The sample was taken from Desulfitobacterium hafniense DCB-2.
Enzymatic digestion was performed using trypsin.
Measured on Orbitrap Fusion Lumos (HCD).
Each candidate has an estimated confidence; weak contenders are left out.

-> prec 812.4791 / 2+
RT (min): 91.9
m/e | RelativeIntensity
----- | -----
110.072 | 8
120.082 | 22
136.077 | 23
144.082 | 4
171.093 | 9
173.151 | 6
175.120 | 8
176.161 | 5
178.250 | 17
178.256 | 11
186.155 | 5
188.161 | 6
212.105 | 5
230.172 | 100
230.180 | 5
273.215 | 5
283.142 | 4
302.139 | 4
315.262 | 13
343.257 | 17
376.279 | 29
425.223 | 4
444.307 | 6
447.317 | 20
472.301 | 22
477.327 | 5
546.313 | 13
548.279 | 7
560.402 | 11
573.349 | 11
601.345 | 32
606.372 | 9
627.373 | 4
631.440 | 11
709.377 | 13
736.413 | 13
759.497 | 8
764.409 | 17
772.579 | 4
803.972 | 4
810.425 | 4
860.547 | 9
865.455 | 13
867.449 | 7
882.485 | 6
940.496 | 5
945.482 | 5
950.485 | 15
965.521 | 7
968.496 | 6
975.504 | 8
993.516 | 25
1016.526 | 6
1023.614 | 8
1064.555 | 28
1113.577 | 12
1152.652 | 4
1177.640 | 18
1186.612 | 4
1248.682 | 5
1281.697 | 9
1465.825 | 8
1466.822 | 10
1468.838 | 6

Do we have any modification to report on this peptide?
Yep: a TMT 6/10/11-plex tag on the N-terminus and a TMT 6/10/11-plex tag on K10.

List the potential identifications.
(+229.16)-LEEYTQALAK(+229.16)
Conf.: very high, 99%

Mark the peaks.
- tag ion, 230.172
- b3, 601.345
- y1, 376.279
- b7, 1064.555
- b6, 993.516
- Imm-Y, 136.077
- b2, 472.301
- y2, 447.317
- b8, 1177.640
- b4, 764.409
- b1, 343.257
- b5, 865.455
- a4, 736.413
- a1, 315.262
- y4, 631.440
- y3, 560.402
- a3, 573.349
- y6, 860.547
- y9, 1281.697
- y5, 759.497
- y7, 1023.614
- b6-H2O, 975.504
- a6, 965.521
- a2, 444.307
- b9, 1248.682
- y8, 1152.652
- p-NH3++, 803.972

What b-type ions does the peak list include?
b1, b2, b3, b4, b5, b6, b7, b8 and b9.

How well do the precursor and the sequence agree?
The m/z calculates to 812.4715, so the error is +9.3 ppm.

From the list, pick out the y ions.
y1, y2, y3, y4, y5, y6, y7, y8 and y9.